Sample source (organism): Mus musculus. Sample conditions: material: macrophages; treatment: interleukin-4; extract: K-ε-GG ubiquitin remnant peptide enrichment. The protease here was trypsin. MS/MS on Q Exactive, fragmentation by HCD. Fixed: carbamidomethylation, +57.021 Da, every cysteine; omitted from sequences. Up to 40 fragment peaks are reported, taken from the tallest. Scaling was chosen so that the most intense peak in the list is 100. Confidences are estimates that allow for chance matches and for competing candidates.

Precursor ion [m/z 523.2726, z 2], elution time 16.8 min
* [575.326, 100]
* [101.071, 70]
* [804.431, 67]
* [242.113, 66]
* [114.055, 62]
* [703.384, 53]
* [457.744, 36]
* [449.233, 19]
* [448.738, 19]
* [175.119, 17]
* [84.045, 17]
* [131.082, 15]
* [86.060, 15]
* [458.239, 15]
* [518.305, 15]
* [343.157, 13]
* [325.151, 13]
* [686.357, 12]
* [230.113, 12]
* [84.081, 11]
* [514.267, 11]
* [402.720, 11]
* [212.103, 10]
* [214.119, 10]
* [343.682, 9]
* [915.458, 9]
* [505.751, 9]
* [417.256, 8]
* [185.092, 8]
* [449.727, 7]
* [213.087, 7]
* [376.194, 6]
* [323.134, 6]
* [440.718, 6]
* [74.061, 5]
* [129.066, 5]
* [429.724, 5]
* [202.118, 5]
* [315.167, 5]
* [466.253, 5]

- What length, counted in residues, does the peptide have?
  Length: 8 residues.

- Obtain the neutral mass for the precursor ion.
  The calculation (m/z − 1.00728) × 2 returns 1044.531 Da.

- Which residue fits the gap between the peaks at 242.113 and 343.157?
  The gap amounts to 101.044; the matching residue is threonine (T) at residue mass 101.048.

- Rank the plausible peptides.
  1. [+42.0106]-AQTQGTK[+114.0429]R, probability 99%

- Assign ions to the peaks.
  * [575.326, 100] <y4>
* [101.071, 70] <imm Q>
* [804.431, 67] <y6>
* [242.113, 66] <b2>
* [114.055, 62] <b1>
* [703.384, 53] <y5>
* [457.744, 36] <y7-H2O 2+>
* [449.233, 19] <unknown>
* [448.738, 19] <unknown>
* [175.119, 17] <y1>
* [84.045, 17] <imm Q-NH3>
* [131.082, 15] <unknown>
* [86.060, 15] <a1>
* [458.239, 15] <y7-NH3 2+>
* [518.305, 15] <y3>
* [343.157, 13] <b3>
* [325.151, 13] <b3-H2O>
* [686.357, 12] <y5-NH3>
* [230.113, 12] <int QT>
* [84.081, 11] <unknown>
* [514.267, 11] <prec-H2O 2+>
* [402.720, 11] <y6 2+>
* [212.103, 10] <int QT-H2O>
* [214.119, 10] <a2>
* [343.682, 9] <y5-NH3 2+>
* [915.458, 9] <y7-NH3>
* [505.751, 9] <unknown>
* [417.256, 8] <y2>
* [185.092, 8] <unknown>
* [449.727, 7] <unknown>
* [213.087, 7] <unknown>
* [376.194, 6] <unknown>
* [323.134, 6] <unknown>
* [440.718, 6] <unknown>
* [74.061, 5] <imm T>
* [129.066, 5] <unknown>
* [429.724, 5] <unknown>
* [202.118, 5] <int QT-CO>
* [315.167, 5] <a3>
* [466.253, 5] <unknown>

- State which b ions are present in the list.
  b1, b2 and b3.

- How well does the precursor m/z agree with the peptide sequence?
  From the calculated m/z, 523.2729, an error of -0.5 ppm follows.